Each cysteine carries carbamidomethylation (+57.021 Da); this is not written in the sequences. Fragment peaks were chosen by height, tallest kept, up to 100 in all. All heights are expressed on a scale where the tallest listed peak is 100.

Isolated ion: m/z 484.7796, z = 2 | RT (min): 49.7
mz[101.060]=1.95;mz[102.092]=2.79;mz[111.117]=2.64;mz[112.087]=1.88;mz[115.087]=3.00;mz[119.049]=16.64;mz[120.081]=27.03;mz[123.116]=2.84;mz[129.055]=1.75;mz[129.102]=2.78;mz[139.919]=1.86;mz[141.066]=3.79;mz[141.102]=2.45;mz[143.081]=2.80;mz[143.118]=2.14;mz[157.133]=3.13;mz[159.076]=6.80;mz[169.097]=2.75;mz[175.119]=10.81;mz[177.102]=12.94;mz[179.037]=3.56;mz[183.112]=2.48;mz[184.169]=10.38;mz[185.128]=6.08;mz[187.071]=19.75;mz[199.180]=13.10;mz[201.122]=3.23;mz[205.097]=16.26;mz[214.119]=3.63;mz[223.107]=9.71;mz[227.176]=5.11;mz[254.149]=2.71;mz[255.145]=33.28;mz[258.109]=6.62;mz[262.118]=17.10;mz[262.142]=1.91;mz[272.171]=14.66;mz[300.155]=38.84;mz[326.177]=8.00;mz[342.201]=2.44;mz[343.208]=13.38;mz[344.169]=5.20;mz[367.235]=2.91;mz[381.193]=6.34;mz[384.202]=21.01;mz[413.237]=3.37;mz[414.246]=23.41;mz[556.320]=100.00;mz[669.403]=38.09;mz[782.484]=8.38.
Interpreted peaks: 175.119 y1 +R | 272.171 y2 +P | 343.208 y3 +A | 414.246 y4 +A | 556.320 y6 +AA | 669.403 y7 +L | 782.484 y8 +L | 187.071 b2 +AD | 300.155 b3 +L | 413.237 b4 +L | 255.145 y2-NH3 | 159.076 a2 | 115.087 AA-CO internal | 141.102 AP-CO internal | 143.081 AA internal | 157.133 LA-CO internal | 169.097 AP internal | 185.128 LA internal | 199.180 LL-CO internal | 214.119 AAA internal | 227.176 LL internal | 342.201 DLL internal | 112.087 immonium R-NH3
Leading candidate: ADLLAAAAPR - 99%
PTMs: none | Molecular formula: C42H73N13O13 | Monoisotopic mass: 967.5451 Da | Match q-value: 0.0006 | Observed mass: 967.545 Da | Residues the ladder does not order: A1-D2

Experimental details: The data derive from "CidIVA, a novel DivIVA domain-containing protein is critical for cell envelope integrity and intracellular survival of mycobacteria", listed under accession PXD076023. Recorded for this sample: organism: Mycobacterium smegmatis; material: cell lysate immunoprecipitate; treatment: anti-FLAG pull-down; time: 12 h growth. Proteins were cut into peptides with trypsin. The instrument was orbitrap, and the fragmentation method was HCD.